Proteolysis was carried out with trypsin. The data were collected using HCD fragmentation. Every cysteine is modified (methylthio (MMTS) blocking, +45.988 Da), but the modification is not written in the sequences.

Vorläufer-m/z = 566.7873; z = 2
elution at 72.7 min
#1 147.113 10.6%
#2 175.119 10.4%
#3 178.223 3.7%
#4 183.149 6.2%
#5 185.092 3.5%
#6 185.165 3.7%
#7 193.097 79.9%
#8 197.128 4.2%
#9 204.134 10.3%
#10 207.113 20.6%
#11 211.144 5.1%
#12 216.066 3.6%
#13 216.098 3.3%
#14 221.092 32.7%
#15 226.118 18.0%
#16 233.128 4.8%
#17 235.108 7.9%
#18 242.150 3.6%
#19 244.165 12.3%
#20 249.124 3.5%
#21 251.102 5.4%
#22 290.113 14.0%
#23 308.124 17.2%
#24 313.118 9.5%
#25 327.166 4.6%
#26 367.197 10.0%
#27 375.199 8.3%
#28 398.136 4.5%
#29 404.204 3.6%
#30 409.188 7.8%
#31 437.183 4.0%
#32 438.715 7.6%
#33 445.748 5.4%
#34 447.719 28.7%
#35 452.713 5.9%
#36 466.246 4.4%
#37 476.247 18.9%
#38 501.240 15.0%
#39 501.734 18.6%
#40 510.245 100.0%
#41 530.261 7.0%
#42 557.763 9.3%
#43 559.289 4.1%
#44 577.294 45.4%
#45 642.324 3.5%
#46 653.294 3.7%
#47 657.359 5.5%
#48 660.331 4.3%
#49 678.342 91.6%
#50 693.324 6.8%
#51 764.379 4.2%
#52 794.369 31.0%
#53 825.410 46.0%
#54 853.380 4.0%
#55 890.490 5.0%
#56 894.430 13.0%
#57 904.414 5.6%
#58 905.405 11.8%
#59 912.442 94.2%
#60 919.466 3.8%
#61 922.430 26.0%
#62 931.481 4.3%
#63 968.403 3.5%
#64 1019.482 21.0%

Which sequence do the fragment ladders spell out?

The 2+ precursor ion, m/z 566.7873, has neutral mass 1131.560 Da.

y series (read from the C-terminus; start 19.018, water plus a proton):
y1 147.113: +128.095 = K
y2 204.134: +57.021 = G
y3 367.197: +163.063 = Y
y4 530.261: +163.064 = Y
y5 693.324: +163.063 = Y
y6 794.369: +101.045 = T
y7 922.430: +128.061 = Q
y8 1019.482: +97.052 = P
Remainder from the last y ion to MH+: 113.09 = L/I

For the matched peptide, IPQTYYYGK, the calculated mass is 1131.560 Da. The ladders do not distinguish L from I.

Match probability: 0.99
Assignments: y1+ (147.113), a2+ (183.149), y2+ (204.134), b2+ (211.144), internal PQT (327.166), y3+ (367.197), y7-H2O++ (452.713), y8-H2O++ (501.240), y8-NH3++ (501.734), y8++ (510.245), y4+ (530.261), internal PQTYY (653.294), y5+ (693.324), y6+ (794.369), y7-H2O+ (904.414), y7-NH3+ (905.405), y7+ (922.430), y8+ (1019.482)
Likely co-fragmented peptide: GYSFTTTAER [z=2] - y1+ (175.119), b2+ (221.092), b3+ (308.124), y3+ (375.199), y4+ (476.247), y5+ (577.294), y6+ (678.342), y7+ (825.410), y8+ (912.442)